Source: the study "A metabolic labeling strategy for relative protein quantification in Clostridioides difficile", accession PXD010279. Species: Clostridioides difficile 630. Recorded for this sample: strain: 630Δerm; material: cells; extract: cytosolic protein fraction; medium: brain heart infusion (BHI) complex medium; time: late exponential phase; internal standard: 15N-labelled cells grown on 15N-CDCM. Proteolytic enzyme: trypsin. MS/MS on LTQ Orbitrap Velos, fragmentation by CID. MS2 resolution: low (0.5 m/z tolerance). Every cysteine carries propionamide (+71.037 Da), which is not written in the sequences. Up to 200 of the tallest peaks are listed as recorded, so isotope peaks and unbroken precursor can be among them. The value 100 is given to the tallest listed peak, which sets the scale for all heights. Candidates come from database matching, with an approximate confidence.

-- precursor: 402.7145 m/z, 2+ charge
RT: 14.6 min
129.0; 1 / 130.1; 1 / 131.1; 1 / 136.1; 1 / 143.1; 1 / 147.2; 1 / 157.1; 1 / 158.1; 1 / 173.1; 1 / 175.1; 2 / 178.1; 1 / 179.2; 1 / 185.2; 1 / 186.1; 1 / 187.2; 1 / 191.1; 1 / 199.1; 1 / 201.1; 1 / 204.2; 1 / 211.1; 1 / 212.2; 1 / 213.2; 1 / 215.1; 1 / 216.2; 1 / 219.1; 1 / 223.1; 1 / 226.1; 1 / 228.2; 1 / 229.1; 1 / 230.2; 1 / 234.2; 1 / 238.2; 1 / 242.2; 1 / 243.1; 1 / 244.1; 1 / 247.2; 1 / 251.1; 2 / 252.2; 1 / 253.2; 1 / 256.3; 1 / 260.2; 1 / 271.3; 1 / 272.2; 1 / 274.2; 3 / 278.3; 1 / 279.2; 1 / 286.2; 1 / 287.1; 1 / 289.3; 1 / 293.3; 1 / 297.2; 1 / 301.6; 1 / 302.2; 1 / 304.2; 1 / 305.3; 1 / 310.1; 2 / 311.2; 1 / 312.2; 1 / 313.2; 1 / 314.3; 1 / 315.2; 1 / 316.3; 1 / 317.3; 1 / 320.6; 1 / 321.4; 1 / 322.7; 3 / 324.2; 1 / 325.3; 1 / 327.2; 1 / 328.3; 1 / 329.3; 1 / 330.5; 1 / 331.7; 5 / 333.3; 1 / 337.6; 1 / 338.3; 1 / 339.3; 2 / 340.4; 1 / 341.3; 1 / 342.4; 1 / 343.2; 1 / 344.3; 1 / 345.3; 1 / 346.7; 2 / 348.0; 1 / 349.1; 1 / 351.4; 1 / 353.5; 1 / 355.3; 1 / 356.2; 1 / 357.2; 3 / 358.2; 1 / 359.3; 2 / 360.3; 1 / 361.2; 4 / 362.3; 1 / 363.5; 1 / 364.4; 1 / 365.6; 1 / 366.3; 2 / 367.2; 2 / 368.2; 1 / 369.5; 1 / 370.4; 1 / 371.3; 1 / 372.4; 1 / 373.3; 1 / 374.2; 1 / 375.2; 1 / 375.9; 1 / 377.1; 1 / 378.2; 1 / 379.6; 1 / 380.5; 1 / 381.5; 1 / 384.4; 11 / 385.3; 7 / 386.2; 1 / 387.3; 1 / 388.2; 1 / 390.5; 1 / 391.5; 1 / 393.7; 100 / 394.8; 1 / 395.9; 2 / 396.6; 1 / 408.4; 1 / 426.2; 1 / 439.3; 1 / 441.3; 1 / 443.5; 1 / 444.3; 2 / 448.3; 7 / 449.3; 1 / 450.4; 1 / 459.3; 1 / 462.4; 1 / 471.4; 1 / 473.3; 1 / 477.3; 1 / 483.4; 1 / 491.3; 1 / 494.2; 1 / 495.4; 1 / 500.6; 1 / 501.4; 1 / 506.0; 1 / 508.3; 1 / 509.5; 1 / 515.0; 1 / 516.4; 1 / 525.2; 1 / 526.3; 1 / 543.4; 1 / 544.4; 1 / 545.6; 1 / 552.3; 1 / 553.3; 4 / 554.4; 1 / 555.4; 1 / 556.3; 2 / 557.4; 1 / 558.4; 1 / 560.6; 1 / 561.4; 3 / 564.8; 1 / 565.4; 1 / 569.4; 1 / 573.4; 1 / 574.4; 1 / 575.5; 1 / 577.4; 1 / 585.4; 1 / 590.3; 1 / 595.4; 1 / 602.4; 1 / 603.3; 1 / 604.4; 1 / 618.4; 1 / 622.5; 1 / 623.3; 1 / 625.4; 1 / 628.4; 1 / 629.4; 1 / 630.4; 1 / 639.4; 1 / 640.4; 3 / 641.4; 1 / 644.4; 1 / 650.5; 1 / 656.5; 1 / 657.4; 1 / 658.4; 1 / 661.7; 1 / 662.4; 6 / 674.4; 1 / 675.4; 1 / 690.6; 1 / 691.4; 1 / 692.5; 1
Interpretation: AATLSGER
Est. probability: 99%
Molecular formula: C32H57N11O13
Calculated monoisotopic mass: 803.4137 Da
Share of listed intensity explained: 54%
Bond coverage: 4 of 7
Measured neutral mass: 803.414 Da
Peak identities: {"361.2": "y_3 +GER", "448.3": "y_4 +S", "561.4": "y_5 +L", "662.4": "y_6 +T", "331.7": "y_6 2+", "357.2": "b_4", "444.3": "b_5 +S", "322.7": "y_6-H2O 2+", "339.3": "b_4-H2O", "393.7": "parent-H2O 2+", "358.2": "b_4 13C", "362.3": "y_3 13C", "449.3": "y_4 13C"}